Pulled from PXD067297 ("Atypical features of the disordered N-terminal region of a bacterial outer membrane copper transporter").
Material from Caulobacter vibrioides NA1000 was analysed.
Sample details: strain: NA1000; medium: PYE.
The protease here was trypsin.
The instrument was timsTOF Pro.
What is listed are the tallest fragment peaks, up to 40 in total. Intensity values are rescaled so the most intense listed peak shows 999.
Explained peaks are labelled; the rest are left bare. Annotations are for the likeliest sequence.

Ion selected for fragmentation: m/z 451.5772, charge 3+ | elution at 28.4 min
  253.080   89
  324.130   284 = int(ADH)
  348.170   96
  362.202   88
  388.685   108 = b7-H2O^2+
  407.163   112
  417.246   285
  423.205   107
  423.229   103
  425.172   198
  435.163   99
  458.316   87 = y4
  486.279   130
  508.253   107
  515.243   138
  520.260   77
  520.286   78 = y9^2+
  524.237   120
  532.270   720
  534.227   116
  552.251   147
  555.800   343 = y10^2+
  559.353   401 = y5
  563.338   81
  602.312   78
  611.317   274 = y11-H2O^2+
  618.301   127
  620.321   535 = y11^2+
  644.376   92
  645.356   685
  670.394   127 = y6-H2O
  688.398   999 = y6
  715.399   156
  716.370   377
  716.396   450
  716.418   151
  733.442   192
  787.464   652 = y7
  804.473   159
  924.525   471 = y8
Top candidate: LEADHVETGLLR, probability 99%
Mods: none | Molecular formula: C58H97N17O20 | Calculated monoisotopic mass: 1351.7096 Da | Precursor mass error: +0.1 ppm | Intensity explained: 45% | Backbone bonds with an ion: 8 of 11 | Source protein: DNA primase (dnaG, A0A0H3CCD7) | Species: Caulobacter vibrioides | Measured neutral mass: 1351.710 Da